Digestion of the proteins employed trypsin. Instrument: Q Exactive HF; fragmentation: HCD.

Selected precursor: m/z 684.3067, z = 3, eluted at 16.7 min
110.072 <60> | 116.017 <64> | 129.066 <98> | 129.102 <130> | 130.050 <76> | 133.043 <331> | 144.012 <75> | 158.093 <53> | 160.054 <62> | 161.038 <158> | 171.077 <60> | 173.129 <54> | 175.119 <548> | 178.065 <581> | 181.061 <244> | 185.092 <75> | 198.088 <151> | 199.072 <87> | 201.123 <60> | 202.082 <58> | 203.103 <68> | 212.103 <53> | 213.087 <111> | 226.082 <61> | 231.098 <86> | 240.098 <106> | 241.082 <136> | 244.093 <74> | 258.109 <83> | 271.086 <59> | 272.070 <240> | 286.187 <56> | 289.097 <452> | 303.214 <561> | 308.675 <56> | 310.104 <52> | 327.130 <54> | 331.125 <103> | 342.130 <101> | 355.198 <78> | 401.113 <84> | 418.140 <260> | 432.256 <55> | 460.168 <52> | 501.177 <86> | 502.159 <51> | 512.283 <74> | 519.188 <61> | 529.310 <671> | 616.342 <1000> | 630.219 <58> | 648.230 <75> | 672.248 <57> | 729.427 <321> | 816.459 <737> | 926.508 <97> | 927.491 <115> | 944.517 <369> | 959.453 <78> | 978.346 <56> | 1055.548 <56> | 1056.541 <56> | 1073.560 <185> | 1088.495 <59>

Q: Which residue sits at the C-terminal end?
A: R = arginine.

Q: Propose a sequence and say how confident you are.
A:
* C[+57.0215]QETESNEEQSISPEKR - near certain

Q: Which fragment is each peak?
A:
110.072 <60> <none> | 116.017 <64> <none> | 129.066 <98> <none> | 129.102 <130> <none> | 130.050 <76> <none> | 133.043 <331> <a1> | 144.012 <75> <none> | 158.093 <53> <y1-NH3> | 160.054 <62> <none> | 161.038 <158> <none> | 171.077 <60> <none> | 173.129 <54> <internal-SI-CO> | 175.119 <548> <y1> | 178.065 <581> <none> | 181.061 <244> <none> | 185.092 <75> <internal-SP> | 198.088 <151> <none> | 199.072 <87> <none> | 201.123 <60> <internal-SI> | 202.082 <58> <internal-SN> | 203.103 <68> <internal-ET-CO> | 212.103 <53> <none> | 213.087 <111> <internal-ET-H2O> | 226.082 <61> <internal-NE-H2O> | 231.098 <86> <internal-ET> | 240.098 <106> <internal-QE-H2O> | 241.082 <136> <none> | 244.093 <74> <internal-NE> | 258.109 <83> <internal-QE> | 271.086 <59> <b2-H2O> | 272.070 <240> <b2-NH3> | 286.187 <56> <y2-NH3> | 289.097 <452> <b2> | 303.214 <561> <y2> | 308.675 <56> <y5 2+> | 310.104 <52> <none> | 327.130 <54> <none> | 331.125 <103> <internal-ESN> | 342.130 <101> <none> | 355.198 <78> <internal-PEK> | 401.113 <84> <b3-NH3> | 418.140 <260> <b3> | 432.256 <55> <y3> | 460.168 <52> <internal-ESNE> | 501.177 <86> <b4-H2O> | 502.159 <51> <b4-NH3> | 512.283 <74> <y4-NH3> | 519.188 <61> <b4> | 529.310 <671> <y4> | 616.342 <1000> <y5> | 630.219 <58> <b5-H2O> | 648.230 <75> <b5> | 672.248 <57> <none> | 729.427 <321> <y6> | 816.459 <737> <y7> | 926.508 <97> <y8-H2O> | 927.491 <115> <y8-NH3> | 944.517 <369> <y8> | 959.453 <78> <none> | 978.346 <56> <b8> | 1055.548 <56> <y9-H2O> | 1056.541 <56> <y9-NH3> | 1073.560 <185> <y9> | 1088.495 <59> <none>

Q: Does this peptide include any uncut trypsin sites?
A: It contains 1, located after K16.

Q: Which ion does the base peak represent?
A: m/z 616.342 is identified as y5, representing the last 5 residues (SPEKR), charge 1+.

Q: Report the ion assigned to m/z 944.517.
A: m/z: 944.517 | Ion: y8 | Description: the last 8 residues (QSISPEKR), charge 1+